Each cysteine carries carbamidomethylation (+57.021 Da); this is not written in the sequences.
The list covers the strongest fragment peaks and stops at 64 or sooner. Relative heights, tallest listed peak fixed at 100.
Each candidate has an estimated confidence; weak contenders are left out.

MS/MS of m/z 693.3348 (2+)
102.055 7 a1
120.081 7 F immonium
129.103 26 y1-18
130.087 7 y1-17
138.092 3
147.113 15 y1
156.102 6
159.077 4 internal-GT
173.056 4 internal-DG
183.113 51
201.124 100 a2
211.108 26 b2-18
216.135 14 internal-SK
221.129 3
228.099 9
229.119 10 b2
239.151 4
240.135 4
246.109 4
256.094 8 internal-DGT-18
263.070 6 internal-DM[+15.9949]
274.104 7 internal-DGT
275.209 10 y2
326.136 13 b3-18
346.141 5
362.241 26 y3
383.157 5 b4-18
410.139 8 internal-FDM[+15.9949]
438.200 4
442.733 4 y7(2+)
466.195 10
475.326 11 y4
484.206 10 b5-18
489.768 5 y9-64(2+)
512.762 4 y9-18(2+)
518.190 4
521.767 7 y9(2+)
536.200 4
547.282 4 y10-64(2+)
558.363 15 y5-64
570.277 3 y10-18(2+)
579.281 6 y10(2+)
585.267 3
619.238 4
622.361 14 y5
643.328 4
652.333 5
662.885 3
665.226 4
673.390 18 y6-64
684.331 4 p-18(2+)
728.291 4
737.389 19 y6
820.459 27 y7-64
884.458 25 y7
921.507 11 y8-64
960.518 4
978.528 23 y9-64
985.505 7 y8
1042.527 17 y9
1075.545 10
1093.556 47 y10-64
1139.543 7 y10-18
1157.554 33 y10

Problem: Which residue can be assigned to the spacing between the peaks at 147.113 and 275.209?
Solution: Here the gap is 128.096, a match for lysine (K) with its residue mass of 128.095.

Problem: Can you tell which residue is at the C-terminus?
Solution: Lysine, i.e. K.

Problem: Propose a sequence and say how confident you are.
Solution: EVDGTFDM[+15.9949]ISKK
P(correct): 0.99
Other possibilities: none

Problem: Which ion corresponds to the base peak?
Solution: m/z 201.124 is identified as a2, representing the first 2 residues (EV), charge 1+, minus CO.

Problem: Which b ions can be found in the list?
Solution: b2.